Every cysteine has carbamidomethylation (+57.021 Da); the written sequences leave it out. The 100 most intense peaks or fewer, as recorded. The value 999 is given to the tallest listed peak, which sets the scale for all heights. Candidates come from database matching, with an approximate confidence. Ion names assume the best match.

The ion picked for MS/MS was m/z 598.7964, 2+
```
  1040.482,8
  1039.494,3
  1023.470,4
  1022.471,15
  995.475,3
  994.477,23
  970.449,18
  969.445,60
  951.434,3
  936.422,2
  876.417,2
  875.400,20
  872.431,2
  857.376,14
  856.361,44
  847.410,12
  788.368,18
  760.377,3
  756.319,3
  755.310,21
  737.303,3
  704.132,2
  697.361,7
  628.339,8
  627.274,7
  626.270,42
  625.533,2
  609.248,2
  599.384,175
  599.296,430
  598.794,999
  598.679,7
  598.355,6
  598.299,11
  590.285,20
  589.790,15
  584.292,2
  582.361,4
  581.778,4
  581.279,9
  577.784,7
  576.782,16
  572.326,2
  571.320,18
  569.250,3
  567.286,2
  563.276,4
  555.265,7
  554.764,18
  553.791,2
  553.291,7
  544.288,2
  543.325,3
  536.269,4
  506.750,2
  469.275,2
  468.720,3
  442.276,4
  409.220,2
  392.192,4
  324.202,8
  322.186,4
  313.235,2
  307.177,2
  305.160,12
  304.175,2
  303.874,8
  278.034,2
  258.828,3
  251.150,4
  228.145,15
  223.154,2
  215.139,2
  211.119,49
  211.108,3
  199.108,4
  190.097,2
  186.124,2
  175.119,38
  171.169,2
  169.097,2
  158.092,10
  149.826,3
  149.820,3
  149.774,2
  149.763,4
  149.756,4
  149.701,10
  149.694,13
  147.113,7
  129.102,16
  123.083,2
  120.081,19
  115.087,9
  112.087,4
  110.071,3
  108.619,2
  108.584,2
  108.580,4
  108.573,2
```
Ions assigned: 175.12 [y1]; 322.19 [y2]; 409.22 [y3]; 569.25 [y4]; 626.27 [y5]; 755.31 [y6]; 856.36 [y7]; 969.45 [y8]; 563.28 [y9²⁺]; 228.15 [b2]; 442.28 [b4]; 571.32 [b5]; 628.34 [b6]; 788.37 [b7]; 875.40 [b8]; 1022.47 [b9]; 158.09 [y1-NH3]; 304.18 [y2-H2O]; 305.16 [y2-NH3]; 392.19 [y3-NH3]; 609.25 [y5-NH3]; 737.30 [y6-H2O]; 951.43 [y8-H2O]; 554.76 [y9-NH3²⁺]; 211.12 [b2-NH3]; 324.20 [b3-NH3]; 313.24 [a3]; 543.33 [a5]; 760.38 [a7]; 847.41 [a8]; 994.48 [a9]; 589.79 [parent-H2O²⁺]; 590.29 [parent-NH3²⁺]; 598.79 [parent²⁺]; 215.14 [int LT]; 112.09 [immonium R-NH3]; 120.08 [immonium F]; 555.27 [y9-NH3²⁺ 13C]; 572.33 [b5 13C]; 599.30 [parent²⁺ 13C]; 627.27 [y5 13C]; 756.32 [y6 13C]; 970.45 [y8 13C]; 995.48 [a9 13C]; 1023.47 [b9 13C]
ID: ARLTEGCSFR
P(correct): 0.99
Formula: C49H81N17O16S
Precursor mass error: +1.2 ppm
Backbone bonds with an ion: 9 of 9
Stretches of unproven order: none

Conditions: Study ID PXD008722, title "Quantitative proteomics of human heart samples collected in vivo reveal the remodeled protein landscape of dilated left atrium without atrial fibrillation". Sample source (organism): Homo sapiens. The sample: material: right atrium biopsy; clinical group: mitral valve regurgitation; fraction: 5. The enzyme used for digestion was trypsin. The mass spectrometer used was Q Exactive, with HCD as the fragmentation method.